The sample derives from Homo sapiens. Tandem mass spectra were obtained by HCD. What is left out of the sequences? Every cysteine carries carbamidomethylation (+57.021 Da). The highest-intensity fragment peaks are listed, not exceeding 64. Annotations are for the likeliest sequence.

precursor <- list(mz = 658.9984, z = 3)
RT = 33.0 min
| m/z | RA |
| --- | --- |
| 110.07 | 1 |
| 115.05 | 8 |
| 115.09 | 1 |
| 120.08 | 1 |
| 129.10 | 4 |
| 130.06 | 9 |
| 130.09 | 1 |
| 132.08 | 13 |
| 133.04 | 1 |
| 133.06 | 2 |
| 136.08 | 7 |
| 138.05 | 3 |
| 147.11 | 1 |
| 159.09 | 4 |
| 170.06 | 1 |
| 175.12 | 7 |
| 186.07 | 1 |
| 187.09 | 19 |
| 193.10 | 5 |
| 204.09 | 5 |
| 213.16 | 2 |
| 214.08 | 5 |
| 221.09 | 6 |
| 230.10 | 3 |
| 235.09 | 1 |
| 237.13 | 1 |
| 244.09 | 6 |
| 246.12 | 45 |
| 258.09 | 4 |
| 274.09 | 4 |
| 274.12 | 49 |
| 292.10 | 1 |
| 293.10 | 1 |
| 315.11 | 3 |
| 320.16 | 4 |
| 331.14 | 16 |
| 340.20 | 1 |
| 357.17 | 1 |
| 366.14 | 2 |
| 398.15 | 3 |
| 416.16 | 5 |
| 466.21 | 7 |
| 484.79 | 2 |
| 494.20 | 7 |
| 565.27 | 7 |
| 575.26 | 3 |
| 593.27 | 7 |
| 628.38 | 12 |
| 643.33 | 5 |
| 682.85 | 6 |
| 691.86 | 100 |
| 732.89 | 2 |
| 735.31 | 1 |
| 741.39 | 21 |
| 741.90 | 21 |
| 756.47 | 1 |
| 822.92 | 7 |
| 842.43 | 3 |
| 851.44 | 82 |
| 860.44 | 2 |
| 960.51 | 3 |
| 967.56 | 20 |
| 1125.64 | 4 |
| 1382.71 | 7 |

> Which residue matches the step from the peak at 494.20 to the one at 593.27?
They sit 99.07 apart, and that matches valine (V) (residue mass 99.07).

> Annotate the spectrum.
133.04 (imm. C(cam)); 136.08 (imm. Y); 159.09 (imm. W); 175.12 (y_1+); 193.10 (internal GY-CO); 221.09 (internal GY); 230.10 (internal PC-CO); 246.12 (a_2+); 258.09 (internal PC); 274.12 (b_2+); 315.11 (internal PCG); 320.16 (internal GYV); 331.14 (b_3+); 340.20 (internal PNK); 416.16 (internal PCGT); 466.21 (a_4+); 494.20 (b_4+); 565.27 (a_5+); 575.26 (b_5-H2O+); 593.27 (b_5+); 628.38 (y_6+); 643.33 (y_12++); 682.85 (y_13-H2O++); 691.86 (y_13++); 732.89 (y_14-NH3++); 741.39 (y_14++); 741.90 (y_14++ iso1); 756.47 (y_7+); 822.92 (y_15++); 842.43 (y_16-H2O++); 851.44 (y_16++); 967.56 (y_9+); 1125.64 (y_11+); 1382.71 (y_13+)

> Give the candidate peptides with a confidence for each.
SWGYVPCGTPNKPSVAVR (confidence 0.99)

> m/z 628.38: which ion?
m/z 628.38 is labelled y_6+, which refers to the last 6 residues (PSVAVR), charge 1+.